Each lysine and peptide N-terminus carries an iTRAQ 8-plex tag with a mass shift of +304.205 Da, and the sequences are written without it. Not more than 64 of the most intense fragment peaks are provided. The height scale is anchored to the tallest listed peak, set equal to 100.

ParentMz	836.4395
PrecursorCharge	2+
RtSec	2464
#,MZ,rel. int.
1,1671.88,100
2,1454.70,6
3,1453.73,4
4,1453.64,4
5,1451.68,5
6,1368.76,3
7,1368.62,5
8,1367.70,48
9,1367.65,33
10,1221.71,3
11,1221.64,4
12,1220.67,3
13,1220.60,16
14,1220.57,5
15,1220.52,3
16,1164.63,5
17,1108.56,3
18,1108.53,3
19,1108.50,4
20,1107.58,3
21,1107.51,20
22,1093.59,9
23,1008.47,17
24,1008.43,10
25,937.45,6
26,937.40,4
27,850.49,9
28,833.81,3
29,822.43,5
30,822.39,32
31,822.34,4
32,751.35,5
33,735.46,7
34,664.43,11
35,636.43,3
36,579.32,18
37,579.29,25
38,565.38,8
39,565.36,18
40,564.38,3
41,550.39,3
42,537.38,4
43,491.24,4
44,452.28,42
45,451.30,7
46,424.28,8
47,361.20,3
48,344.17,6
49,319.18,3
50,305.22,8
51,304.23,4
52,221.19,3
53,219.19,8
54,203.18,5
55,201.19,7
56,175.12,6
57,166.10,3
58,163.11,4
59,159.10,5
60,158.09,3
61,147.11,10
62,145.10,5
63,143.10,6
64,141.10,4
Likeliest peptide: FIVADAGDAFWR
How sure: confident, 99%
Other possibilities: none
Modifications: only the fixed ones
Formula: C72[13C]7H114N19[15N]O20
Theoretical neutral mass: 1670.8723 Da
Precursor mass error: -4.7 ppm
Matched intensity: 56%
Bonds covered: 10 of 11
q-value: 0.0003
Protein's organism: Thermococcus eurythermalis
Peak annotations:
mz,ion
158.09,y1-NH3
175.12,y1
344.17,y2-NH3
361.20,y2
424.28,a1
452.28,b1
491.24,y3-NH3
537.38,a2
565.36,b2
579.29,y4
636.43,a3
664.43,b3
735.46,b4
751.35,y6
822.39,y7
850.49,b5
937.40,y8
1008.47,y9
1093.59,b8
1107.51,y10
1164.63,b9
1220.60,y11
1671.88,prec

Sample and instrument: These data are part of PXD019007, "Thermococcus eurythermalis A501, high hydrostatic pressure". Taxon: Thermococcus eurythermalis. Experimental condition: strain: A501; material: cells; medium: Thermococcales rich medium; genome: CP008887-CP008888. Digestion: trypsin. Tandem mass spectra were obtained on TripleTOF 5600.